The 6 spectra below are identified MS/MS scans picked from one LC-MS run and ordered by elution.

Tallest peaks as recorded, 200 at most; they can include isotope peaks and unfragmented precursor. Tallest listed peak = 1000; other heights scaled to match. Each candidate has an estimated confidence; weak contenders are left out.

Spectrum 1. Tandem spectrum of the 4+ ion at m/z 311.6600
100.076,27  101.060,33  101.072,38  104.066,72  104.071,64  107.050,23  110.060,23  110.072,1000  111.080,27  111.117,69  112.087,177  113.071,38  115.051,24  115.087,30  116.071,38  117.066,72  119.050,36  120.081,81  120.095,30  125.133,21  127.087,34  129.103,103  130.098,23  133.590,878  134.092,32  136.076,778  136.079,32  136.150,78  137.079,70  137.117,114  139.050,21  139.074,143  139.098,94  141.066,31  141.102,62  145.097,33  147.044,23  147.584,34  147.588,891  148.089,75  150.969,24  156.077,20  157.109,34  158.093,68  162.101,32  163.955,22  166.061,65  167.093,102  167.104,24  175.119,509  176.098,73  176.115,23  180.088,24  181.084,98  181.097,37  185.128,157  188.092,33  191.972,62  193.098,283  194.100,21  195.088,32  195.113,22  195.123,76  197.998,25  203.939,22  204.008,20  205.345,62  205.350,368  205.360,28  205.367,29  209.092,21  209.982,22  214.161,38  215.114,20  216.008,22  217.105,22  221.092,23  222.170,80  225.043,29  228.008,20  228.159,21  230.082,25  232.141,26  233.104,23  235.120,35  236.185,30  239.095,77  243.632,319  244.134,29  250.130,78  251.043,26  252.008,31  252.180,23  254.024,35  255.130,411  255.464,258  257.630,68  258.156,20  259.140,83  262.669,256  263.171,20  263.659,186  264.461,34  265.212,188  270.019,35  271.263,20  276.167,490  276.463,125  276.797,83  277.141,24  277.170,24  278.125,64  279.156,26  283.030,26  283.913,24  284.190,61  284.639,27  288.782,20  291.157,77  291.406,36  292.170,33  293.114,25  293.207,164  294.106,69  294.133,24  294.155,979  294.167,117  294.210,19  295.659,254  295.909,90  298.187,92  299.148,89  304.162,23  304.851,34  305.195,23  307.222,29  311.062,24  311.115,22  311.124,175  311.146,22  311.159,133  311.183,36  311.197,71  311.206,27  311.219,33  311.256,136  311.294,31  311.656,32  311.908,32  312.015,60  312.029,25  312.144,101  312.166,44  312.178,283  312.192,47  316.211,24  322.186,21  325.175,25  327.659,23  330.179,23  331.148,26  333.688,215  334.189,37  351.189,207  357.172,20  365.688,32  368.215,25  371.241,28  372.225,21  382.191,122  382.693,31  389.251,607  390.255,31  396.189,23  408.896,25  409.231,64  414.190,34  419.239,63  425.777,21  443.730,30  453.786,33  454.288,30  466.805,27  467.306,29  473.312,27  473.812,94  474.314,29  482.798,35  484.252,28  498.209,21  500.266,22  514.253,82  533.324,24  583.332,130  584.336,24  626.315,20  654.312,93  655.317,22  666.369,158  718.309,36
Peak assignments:
y1 +R	175.12
y2 +T	276.17
y3 +L	389.25
y4++ +H	263.66
y5 +G	583.33
y5++	292.17
y5+++	195.11
y6++ +M(+15.99)	365.69
b2 +RH	294.17
b2++	147.59
b3 +G	351.19
b3++	176.10
b4 +Y	514.25
b4++	257.63
b5++ +M(+15.99)	331.15
b6 +G	718.31
b9+++ +HLT	357.17
y1-H2O	157.11
y1-NH3	158.09
y2-H2O	258.16
y2-NH3	259.14
y3-H2O	371.24
y3-NH3	372.23
y6-CH4SO	666.37
y6-CH4SO++	333.69
b2-NH3	277.14
b2-NH3++	139.07
b3-H2O++	167.09
b6-CH4SO	654.31
p-CH4SO++++	295.66
p++++	311.66
immonium H	110.07
immonium R-NH3	112.09
immonium Y	136.08
immonium Y isotope	137.08
b2++ isotope	148.09
p-CH4SO++++ isotope	295.91
p++++ isotope	311.91
y6-CH4SO++ isotope	334.19
y3 isotope	390.26
y5 isotope	584.34
b6-CH4SO isotope	655.32
Putative peptide: RHGYM(+15.99)GHLTR
Match confidence: 99%
Formula: C52H82N20O14S
Monoisotopic mass: 1242.6040 Da
Precursor error: +5.5 ppm
Organism: Homo sapiens

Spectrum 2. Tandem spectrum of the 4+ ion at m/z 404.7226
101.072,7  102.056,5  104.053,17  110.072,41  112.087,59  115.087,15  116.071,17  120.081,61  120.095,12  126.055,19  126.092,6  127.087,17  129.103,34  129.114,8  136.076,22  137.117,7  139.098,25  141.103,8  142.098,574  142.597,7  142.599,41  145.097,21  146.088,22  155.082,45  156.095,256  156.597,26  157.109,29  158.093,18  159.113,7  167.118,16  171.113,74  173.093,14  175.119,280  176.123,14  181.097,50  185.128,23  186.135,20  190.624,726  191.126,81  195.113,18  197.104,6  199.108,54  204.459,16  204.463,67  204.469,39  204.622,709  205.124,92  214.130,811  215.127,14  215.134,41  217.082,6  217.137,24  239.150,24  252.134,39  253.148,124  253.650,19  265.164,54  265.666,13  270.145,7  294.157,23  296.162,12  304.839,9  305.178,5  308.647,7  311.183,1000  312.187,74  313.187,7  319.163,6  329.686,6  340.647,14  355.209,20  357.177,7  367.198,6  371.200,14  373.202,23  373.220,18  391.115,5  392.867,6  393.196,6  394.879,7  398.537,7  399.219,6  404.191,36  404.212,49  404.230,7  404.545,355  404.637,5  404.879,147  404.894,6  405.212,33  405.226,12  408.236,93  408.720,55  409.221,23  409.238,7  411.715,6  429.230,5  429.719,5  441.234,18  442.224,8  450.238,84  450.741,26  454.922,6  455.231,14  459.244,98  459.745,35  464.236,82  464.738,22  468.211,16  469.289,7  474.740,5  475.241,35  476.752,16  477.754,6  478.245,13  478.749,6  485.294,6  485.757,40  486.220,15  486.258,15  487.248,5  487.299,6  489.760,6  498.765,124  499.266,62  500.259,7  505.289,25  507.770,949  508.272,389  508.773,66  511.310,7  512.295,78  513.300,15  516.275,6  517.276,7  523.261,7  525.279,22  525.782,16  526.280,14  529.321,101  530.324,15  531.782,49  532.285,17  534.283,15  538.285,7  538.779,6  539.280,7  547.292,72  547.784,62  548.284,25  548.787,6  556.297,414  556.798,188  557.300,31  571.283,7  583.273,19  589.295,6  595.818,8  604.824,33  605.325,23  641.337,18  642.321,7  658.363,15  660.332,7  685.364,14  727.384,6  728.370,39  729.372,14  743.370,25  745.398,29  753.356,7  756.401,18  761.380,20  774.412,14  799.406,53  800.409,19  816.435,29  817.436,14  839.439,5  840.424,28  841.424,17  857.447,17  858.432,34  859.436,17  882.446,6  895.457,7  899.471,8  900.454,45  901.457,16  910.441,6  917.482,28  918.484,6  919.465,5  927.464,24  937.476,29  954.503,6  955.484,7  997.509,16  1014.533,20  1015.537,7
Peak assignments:
y1 +R	175.12
y4 +PTR	529.32
y4++	265.16
y5 +E	658.36
y5++	329.69
y6 +S	745.40
y6++	373.20
y7 +A	816.44
y7++	408.72
y8 +T	917.48
y8++	459.24
y9 +P	1014.53
y9++	507.77
y10++ +P	556.30
y10+++	371.20
y11++ +P	604.82
b2 +RG	214.13
b3 +P	311.18
b3++	156.10
b4 +P	408.24
b4++	204.62
b5 +P	505.29
b5++	253.15
y1-H2O	157.11
y1-NH3	158.09
y4-H2O	511.31
y4-NH3	512.30
y5-NH3	641.34
y6-H2O	727.38
y6-NH3	728.37
y7-NH3	799.41
y8-H2O	899.47
y8-NH3	900.45
y8-H2O++	450.24
y9-NH3	997.51
y9-H2O++	498.77
y10-H2O++	547.29
y10-NH3++	547.78
y11-H2O++	595.82
b2-NH3	197.10
b3-NH3	294.16
a1	129.11
a2	186.14
internal GP-CO	127.09
internal TA-CO	145.10
internal GP	155.08
internal PP-CO	167.12
internal PT-CO	171.11
internal TA	173.09
internal PT-H2O	181.10
internal PP	195.11
internal PT	199.11
internal SE	217.08
internal GPP	252.13
internal PTA	270.15
internal PPT	296.16
internal PTR	355.21
internal PTAS	357.18
internal PPTA	367.20
internal PTASE	486.22
internal PPTASE	583.27
immonium E	102.06
immonium R-NH3	112.09
b3++ isotope	156.60
y1 isotope	176.12
b4++ isotope	205.12
b2 isotope	215.13
b5++ isotope	253.65
y4++ isotope	265.67
b3 isotope	312.19
b3 2nd isotope	313.19
y7++ isotope	409.22
b4 isotope	409.24
y8-H2O++ isotope	450.74
y8++ isotope	459.75
y9-H2O++ isotope	499.27
y9++ isotope	508.27
y9++ 2nd isotope	508.77
y4-NH3 isotope	513.30
y4 isotope	530.32
y10-NH3++ isotope	548.28
y10-NH3++ 2nd isotope	548.79
y10++ isotope	556.80
y10++ 2nd isotope	557.30
y11++ isotope	605.33
y6-NH3 isotope	729.37
y7-NH3 isotope	800.41
y7 isotope	817.44
y8-NH3 isotope	901.46
y8 isotope	918.48
y9 isotope	1015.54
Putative peptide: RGPPPPPTASEPTRR
Match confidence: 99%
Formula: C69H114N24O21
Monoisotopic mass: 1614.8590 Da
Precursor error: +1.4 ppm
Organism: Homo sapiens

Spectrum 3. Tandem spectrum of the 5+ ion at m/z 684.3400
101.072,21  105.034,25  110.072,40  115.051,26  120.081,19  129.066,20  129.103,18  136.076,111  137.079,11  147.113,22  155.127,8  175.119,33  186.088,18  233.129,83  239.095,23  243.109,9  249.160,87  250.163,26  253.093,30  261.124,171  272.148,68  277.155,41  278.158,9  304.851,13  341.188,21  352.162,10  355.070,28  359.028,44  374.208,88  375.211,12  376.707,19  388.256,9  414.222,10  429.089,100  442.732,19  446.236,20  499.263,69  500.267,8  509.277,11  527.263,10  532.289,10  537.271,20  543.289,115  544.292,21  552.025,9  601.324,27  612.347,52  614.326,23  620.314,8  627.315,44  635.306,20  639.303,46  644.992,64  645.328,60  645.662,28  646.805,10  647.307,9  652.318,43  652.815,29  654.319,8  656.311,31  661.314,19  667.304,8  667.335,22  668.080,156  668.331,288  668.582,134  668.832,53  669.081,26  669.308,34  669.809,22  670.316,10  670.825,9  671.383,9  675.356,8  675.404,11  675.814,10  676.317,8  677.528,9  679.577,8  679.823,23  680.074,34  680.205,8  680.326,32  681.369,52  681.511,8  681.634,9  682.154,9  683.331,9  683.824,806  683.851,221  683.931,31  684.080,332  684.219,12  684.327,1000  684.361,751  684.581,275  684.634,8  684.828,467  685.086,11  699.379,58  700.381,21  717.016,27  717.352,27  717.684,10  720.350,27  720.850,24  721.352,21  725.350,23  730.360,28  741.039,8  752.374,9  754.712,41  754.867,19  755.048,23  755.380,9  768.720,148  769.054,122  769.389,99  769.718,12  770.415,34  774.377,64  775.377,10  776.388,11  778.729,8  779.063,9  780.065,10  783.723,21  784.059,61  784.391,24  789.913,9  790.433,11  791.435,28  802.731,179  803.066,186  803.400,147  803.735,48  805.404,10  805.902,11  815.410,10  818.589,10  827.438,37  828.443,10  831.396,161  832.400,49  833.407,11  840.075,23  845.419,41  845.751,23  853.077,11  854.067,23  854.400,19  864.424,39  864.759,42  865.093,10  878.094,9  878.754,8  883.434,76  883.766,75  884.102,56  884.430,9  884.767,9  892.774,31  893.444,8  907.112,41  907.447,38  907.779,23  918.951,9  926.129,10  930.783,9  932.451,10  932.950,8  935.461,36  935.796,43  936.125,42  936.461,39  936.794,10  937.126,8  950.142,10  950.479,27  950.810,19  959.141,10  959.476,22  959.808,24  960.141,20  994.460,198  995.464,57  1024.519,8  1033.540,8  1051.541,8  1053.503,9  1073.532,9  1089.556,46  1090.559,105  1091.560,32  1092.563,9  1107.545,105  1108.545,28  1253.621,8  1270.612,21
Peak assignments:
y1 +R	175.12
y4 +SSP	446.24
y5 +P	543.29
y5++	272.15
y6 +A	614.33
y11	1024.52
y19+++	644.99
y21+++ +TD	717.02
y22+++ +L	754.71
y23+++ +S	783.72
y24+++ +G	802.73
y25+++ +Q	845.42
y26+++ +G	864.42
y27+++ +G	883.43
y28+++ +A	907.11
b4	499.26
b5 +L	612.35
b6 +S	699.38
b7 +A	770.42
b8 +G	827.44
b8++	414.22
b9++ +G	442.73
b27+++	892.77
b28+++ +Q	935.46
b29+++ +A	959.14
y10-NH3	950.48
b2-NH3++	120.08
b6-H2O	681.37
b7-H2O++	376.71
a6	671.38
internal AGG	186.09
internal GGQ	243.11
immonium Q	101.07
b4 isotope	500.27
y5 isotope	544.29
y19+++ isotope	645.33
y19+++ 2nd isotope	645.66
b6 isotope	700.38
y21+++ isotope	717.35
y21+++ 2nd isotope	717.68
y22+++ isotope	755.05
y22+++ 2nd isotope	755.38
y24+++ isotope	803.07
y24+++ 2nd isotope	803.40
y24+++ 3rd isotope	803.74
b8 isotope	828.44
y25+++ isotope	845.75
y26+++ isotope	864.76
y26+++ 2nd isotope	865.09
y27+++ isotope	883.77
y27+++ 2nd isotope	884.10
y27+++ 3rd isotope	884.43
y28+++ isotope	907.45
y28+++ 2nd isotope	907.78
b28+++ isotope	935.80
b28+++ 2nd isotope	936.13
b28+++ 3rd isotope	936.46
b29+++ isotope	959.48
b29+++ 2nd isotope	959.81
b29+++ 3rd isotope	960.14
Putative peptide: RVQDLSAGGQGSLTDSGPERRPEGPGAQAPSSPR
Match confidence: 90%
Formula: C139H229N49O52
Monoisotopic mass: 3416.6781 Da
Precursor error: -4.2 ppm
Organism: Homo sapiens

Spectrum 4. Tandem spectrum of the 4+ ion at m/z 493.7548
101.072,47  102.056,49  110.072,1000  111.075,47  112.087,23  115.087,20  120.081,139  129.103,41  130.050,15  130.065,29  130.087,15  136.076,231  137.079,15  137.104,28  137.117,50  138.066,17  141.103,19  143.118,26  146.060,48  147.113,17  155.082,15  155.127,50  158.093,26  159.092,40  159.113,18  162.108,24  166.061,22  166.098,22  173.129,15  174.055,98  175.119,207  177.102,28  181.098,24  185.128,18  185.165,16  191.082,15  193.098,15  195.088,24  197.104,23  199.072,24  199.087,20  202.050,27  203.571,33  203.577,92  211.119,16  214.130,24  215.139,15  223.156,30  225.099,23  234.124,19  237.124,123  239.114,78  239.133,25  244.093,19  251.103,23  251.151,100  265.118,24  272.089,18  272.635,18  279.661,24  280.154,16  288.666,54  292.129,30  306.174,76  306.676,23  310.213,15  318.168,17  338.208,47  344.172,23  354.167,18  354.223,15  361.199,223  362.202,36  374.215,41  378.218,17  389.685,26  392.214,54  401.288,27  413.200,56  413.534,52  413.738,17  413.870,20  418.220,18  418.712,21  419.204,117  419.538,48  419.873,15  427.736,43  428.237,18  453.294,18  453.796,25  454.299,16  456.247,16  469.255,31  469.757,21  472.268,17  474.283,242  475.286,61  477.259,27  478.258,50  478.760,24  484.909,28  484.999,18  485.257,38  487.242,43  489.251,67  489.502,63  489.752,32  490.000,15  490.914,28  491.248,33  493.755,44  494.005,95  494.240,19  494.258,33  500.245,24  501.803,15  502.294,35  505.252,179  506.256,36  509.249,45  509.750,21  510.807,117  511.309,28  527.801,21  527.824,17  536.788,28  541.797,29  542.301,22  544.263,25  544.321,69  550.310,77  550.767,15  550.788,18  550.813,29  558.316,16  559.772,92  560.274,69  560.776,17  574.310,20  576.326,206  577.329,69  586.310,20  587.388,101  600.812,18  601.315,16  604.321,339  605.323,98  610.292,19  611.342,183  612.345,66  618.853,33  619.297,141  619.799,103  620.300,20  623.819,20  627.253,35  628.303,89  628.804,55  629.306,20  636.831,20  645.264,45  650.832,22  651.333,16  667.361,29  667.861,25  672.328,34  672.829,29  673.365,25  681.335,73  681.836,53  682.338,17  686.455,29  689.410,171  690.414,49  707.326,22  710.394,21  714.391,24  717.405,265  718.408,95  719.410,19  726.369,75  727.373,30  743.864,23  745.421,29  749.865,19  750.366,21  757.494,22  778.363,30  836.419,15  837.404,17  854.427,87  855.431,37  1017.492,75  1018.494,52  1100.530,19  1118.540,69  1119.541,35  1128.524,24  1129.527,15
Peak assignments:
y1 +R	175.12
y2 +W	361.20
y3 +L	474.28
y4 +H	611.34
y4++	306.17
y5 +D	726.37
y6 +Q	854.43
y7 +Y	1017.49
y7++	509.25
y8 +T	1118.54
y8++	559.77
y9++ +H	628.30
y9+++	419.20
b2 +GR	214.13
b4 +GF	418.22
b5 +S	505.25
b6 +V	604.32
b7 +L	717.41
b8++ +H	427.74
b9++ +T	478.26
b11++ +YQ	623.82
b12++ +D	681.34
b13++ +H	749.87
b13+++	500.25
y1-NH3	158.09
y2-NH3	344.17
y6-H2O	836.42
y6-NH3	837.40
y6-H2O++	418.71
y8-H2O	1100.53
y8-H2O++	550.77
y9-H2O++	619.30
b2-NH3	197.10
b5-H2O	487.24
b6-H2O	586.31
b9-H2O++	469.26
b10-H2O++	550.79
b12-H2O++	672.33
a5	477.26
a6	576.33
a7	689.41
p-H2O++++	489.25
p-NH3++++	489.50
p++++	493.76
internal HT-CO	211.12
internal LH-CO	223.16
internal TY-CO	237.12
internal HT	239.11
internal QD	244.09
internal LH	251.15
internal TY	265.12
internal YQ	292.13
internal QDHL	494.24
immonium Q	101.07
immonium H	110.07
immonium R-NH3	112.09
immonium F	120.08
immonium Y	136.08
immonium W	159.09
immonium H isotope	111.08
immonium Y isotope	137.08
y4++ isotope	306.68
y2 isotope	362.20
y9+++ isotope	419.54
y9+++ 2nd isotope	419.87
b8++ isotope	428.24
b9-H2O++ isotope	469.76
y3 isotope	475.29
b9++ isotope	478.76
p-NH3++++ isotope	489.75
p-NH3++++ 2nd isotope	490.00
p++++ isotope	494.01
p++++ 2nd isotope	494.26
b5 isotope	506.26
y7++ isotope	509.75
y8++ isotope	560.27
y8++ 2nd isotope	560.78
a6 isotope	577.33
b6 isotope	605.32
y4 isotope	612.35
y9-H2O++ isotope	619.80
y9-H2O++ 2nd isotope	620.30
y9++ isotope	628.80
y9++ 2nd isotope	629.31
b12-H2O++ isotope	672.83
b12++ isotope	681.84
b12++ 2nd isotope	682.34
a7 isotope	690.41
b7 isotope	718.41
b7 2nd isotope	719.41
y5 isotope	727.37
b13++ isotope	750.37
y6 isotope	855.43
y7 isotope	1018.49
y8 isotope	1119.54
Putative peptide: GRGFSVLHTYQDHLWR
Match confidence: 99%
Formula: C90H130N28O23
Monoisotopic mass: 1970.9864 Da
Precursor error: +1.9 ppm
Organism: Homo sapiens

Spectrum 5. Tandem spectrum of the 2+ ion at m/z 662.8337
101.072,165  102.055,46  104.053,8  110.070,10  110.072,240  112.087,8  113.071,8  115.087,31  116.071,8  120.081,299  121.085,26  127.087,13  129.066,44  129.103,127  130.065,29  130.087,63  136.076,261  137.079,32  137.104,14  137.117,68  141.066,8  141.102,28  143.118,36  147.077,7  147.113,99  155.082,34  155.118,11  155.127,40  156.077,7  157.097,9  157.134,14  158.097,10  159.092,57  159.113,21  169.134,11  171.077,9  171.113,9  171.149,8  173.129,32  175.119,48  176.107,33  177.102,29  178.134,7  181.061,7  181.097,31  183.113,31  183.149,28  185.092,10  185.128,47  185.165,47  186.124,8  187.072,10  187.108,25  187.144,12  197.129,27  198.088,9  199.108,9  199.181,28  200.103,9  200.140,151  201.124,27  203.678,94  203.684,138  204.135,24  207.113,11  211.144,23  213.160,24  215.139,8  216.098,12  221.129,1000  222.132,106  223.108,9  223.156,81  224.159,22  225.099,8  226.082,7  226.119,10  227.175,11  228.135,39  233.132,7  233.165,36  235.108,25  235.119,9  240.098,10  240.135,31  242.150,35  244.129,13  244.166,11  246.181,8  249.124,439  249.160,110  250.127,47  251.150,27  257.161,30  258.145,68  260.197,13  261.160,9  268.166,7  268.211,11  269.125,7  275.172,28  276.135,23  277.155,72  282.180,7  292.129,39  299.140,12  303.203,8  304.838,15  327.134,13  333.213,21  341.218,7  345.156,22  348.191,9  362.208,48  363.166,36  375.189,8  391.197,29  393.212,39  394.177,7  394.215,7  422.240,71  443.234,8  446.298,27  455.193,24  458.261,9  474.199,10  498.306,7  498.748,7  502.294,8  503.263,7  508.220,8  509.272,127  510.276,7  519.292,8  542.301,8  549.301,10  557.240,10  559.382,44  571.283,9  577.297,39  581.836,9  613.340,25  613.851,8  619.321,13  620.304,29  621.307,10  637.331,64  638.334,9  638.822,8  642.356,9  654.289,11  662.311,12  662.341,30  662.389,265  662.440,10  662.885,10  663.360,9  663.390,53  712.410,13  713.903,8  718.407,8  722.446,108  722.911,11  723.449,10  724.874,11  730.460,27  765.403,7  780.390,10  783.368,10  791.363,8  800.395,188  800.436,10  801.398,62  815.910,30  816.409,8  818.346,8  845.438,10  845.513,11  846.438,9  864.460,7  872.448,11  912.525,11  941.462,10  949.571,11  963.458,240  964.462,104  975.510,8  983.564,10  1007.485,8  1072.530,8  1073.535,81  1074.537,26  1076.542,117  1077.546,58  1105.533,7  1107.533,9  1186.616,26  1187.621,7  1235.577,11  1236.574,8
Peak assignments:
y1 +K	147.11
y2 +Q	275.17
y3 +F	422.24
y4 +S	509.27
y5 +Q	637.33
y6 +Y	800.40
y7 +Y	963.46
y8 +I	1076.54
b2 +TF	249.12
b3 +I	362.21
y1-H2O	129.10
y1-NH3	130.09
y2-H2O	257.16
y2-NH3	258.15
y5-H2O	619.32
y5-NH3	620.30
y6-NH3	783.37
a2	221.13
internal QS-H2O	198.09
internal SF-CO	207.11
internal QS	216.10
internal FI-CO	233.17
internal SF	235.11
internal IY-CO	249.16
internal FI	261.16
internal FQ	276.14
internal IY	277.16
internal YQ	292.13
internal YY-CO	299.14
internal YY	327.13
internal QSF-H2O	345.16
internal QSF	363.17
internal YYQ	455.19
immonium Q	101.07
immonium F	120.08
immonium Y	136.08
immonium F isotope	121.09
immonium Y isotope	137.08
a2 isotope	222.13
b2 isotope	250.13
y4 isotope	510.28
y5-NH3 isotope	621.31
y5 isotope	638.33
y6 isotope	801.40
y7 isotope	964.46
y8 isotope	1077.55
Putative peptide: TFIYYQSFQK
Match confidence: 99%
Formula: C65H89N13O17
Monoisotopic mass: 1323.6499 Da
Precursor error: +2.2 ppm
Organism: Homo sapiens

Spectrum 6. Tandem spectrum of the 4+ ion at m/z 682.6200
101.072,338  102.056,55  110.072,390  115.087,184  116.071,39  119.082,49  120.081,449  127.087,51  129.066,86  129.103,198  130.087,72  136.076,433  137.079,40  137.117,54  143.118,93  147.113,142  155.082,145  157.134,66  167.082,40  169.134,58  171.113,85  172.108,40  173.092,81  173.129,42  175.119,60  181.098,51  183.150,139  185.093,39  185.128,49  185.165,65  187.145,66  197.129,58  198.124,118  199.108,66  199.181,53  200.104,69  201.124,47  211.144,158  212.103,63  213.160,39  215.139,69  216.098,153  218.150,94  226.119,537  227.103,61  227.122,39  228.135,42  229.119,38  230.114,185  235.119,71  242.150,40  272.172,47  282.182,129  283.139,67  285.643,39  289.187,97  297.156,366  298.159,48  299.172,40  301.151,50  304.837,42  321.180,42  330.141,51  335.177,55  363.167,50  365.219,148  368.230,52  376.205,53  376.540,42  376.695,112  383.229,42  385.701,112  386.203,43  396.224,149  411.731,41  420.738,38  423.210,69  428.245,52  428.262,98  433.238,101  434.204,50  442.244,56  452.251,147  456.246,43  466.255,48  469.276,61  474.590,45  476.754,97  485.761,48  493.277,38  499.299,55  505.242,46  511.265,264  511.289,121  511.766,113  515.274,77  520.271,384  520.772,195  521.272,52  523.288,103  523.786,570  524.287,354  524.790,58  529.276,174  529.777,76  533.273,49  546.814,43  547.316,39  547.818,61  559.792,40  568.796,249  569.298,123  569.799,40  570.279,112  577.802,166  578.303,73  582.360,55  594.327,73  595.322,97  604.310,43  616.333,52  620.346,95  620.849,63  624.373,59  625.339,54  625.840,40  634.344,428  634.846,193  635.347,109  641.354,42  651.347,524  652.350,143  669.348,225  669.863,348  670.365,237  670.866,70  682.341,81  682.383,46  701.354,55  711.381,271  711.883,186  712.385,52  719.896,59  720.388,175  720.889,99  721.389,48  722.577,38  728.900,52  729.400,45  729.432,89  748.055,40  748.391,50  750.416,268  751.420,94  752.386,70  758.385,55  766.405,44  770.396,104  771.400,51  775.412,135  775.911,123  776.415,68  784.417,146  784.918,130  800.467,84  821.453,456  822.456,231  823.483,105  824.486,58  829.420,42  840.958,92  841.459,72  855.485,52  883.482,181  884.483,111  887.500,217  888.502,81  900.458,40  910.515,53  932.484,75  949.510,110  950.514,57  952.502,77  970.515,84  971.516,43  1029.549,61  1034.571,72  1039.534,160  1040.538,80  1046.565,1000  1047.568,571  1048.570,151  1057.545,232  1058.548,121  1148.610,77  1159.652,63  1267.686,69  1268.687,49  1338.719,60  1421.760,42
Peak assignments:
y1 +K	147.11
y2 +A	218.15
y3 +A	289.19
y4 +Y	452.25
y5 +A	523.29
y6 +A	594.33
y7 +G	651.35
y8 +V	750.42
y9 +A	821.45
y10 +Q	949.51
y11 +P	1046.57
y11++	523.79
y12 +I	1159.65
b3 +ERH	423.21
b4 +F	570.28
b4++	285.64
b5 +V	669.35
b5++	335.18
b6 +T	770.40
b6++	385.70
b7 +I	883.48
b7++	442.24
b8 +S	970.52
b8++	485.76
b9 +S	1057.55
b9++	529.28
b10++ +P	577.80
b11 +L	1267.69
b11++	634.34
b12 +A	1338.72
b12++	669.86
b13++ +T	720.39
b14++ +Q	784.42
b15++ +I	840.96
y1-H2O	129.10
y1-NH3	130.09
y2-NH3	201.12
y10-NH3	932.48
y11-NH3++	515.27
b6-H2O	752.39
b6-H2O++	376.70
b7-H2O++	433.24
b8-H2O	952.50
b8-H2O++	476.75
b9-H2O	1039.53
b9-H2O++	520.27
b10-H2O++	568.80
b11-H2O++	625.34
b13-H2O	1421.76
b13-H2O++	711.38
b14-H2O++	775.41
a1	102.06
a5	641.35
a7	855.49
a9	1029.55
internal GA	129.07
internal AV-CO	143.12
internal AT-H2O	155.08
internal LA-CO	157.13
internal SP-H2O	167.08
internal AV	171.11
internal QA-CO	172.11
internal AT	173.09
internal PL-CO	183.15
internal SP	185.09
internal LA	185.13
internal TI-CO	187.15
internal TI-H2O	197.13
internal PQ-CO	198.12
internal QA	200.10
internal PL	211.14
internal TQ-H2O	212.10
internal TI	215.14
internal PQ	226.12
internal AVG	228.14
internal TQ	230.11
internal QI	242.15
internal PLA	282.18
internal ATQ-H2O	283.14
internal PQA	297.16
internal QAV	299.17
internal ATQ	301.15
internal GAAY	363.17
internal PLAT	383.23
internal PQAV	396.22
internal PLATQ	511.29
internal PQAVGA	524.29
internal PLATQI	624.37
immonium Q	101.07
immonium H	110.07
immonium F	120.08
immonium Y	136.08
immonium Y isotope	137.08
internal PQ isotope	227.12
internal PQA isotope	298.16
b6++ isotope	386.20
b9-H2O++ isotope	520.77
b9-H2O++ 2nd isotope	521.27
b9++ isotope	529.78
b10-H2O++ isotope	569.30
b10-H2O++ 2nd isotope	569.80
b10++ isotope	578.30
b11-H2O++ isotope	625.84
b11++ isotope	634.85
b11++ 2nd isotope	635.35
y7 isotope	652.35
b12++ isotope	670.37
b12++ 2nd isotope	670.87
b13-H2O++ isotope	711.88
b13-H2O++ 2nd isotope	712.39
b13++ isotope	720.89
b13++ 2nd isotope	721.39
y8 isotope	751.42
b6 isotope	771.40
b14-H2O++ isotope	775.91
b14-H2O++ 2nd isotope	776.42
b14++ isotope	784.92
y9 isotope	822.46
b15++ isotope	841.46
b7 isotope	884.48
y10 isotope	950.51
b8 isotope	971.52
b9-H2O isotope	1040.54
y11 isotope	1047.57
y11 2nd isotope	1048.57
b9 isotope	1058.55
b11 isotope	1268.69
Putative peptide: ERHFVTISSPLATQIPQAVGAAYAAK with an M+1 precursor
Match confidence: 90%
Formula: C123H196N34O36
Monoisotopic mass: 2725.4551 Da
Organism: Homo sapiens

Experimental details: Sample: Homo sapiens. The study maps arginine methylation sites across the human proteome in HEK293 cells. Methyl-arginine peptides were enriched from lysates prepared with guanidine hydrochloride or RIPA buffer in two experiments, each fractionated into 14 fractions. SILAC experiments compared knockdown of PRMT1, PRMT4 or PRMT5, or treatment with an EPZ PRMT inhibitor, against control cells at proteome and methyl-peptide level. Recorded for this sample: strain: HEK293; material: cells; method: SILAC labelling; fraction: 11. The proteins were cleaved with trypsin. These are HCD spectra.